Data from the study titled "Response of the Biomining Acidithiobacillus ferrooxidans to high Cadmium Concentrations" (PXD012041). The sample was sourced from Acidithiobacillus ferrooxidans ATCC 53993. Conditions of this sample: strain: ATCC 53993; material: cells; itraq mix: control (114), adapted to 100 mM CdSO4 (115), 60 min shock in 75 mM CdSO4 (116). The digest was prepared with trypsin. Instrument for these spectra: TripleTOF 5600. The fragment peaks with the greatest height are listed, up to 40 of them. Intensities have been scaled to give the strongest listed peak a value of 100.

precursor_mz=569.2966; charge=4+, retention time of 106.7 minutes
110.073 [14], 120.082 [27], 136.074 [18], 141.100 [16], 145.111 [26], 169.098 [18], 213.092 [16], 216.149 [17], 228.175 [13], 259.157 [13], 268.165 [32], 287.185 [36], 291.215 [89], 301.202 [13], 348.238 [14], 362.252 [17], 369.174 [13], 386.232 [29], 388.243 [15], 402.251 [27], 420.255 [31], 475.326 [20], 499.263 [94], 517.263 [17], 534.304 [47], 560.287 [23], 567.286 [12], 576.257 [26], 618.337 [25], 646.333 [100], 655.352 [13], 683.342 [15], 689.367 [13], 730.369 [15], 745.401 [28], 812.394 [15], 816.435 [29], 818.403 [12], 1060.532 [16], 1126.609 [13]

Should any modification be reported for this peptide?
Yes - an iTRAQ 4-plex tag on the N-terminus and an iTRAQ 4-plex tag on K19.

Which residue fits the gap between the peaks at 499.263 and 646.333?
gap=147.070; residue=phenylalanine (F); residue mass=147.068

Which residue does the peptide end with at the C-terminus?
K (lysine).

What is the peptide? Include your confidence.
[+144.1021]-AAPDFVAPAVMPDNSINEK[+144.1021]
Conf.: 99%

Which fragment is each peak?
120.082 (immonium F); 145.111 (cleaved tag); 169.098 (AP internal); 216.149 (b1); 268.165 (VAP internal); 287.185 (b2); 291.215 (y1); 402.251 (y2-H2O); 420.255 (y2); 499.263 (b4); 534.304 (y3); 618.337 (a5); 646.333 (b5); 745.401 (b6); 816.435 (b7); 1060.532 (y8)

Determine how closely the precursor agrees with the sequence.
Expected m/z 569.2974; deviation -1.4 ppm.

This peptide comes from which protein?
Thioredoxin peroxidase (DN052_02080, A0A2W1KHJ0), residues 8 to 26.

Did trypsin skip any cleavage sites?
Zero missed sites.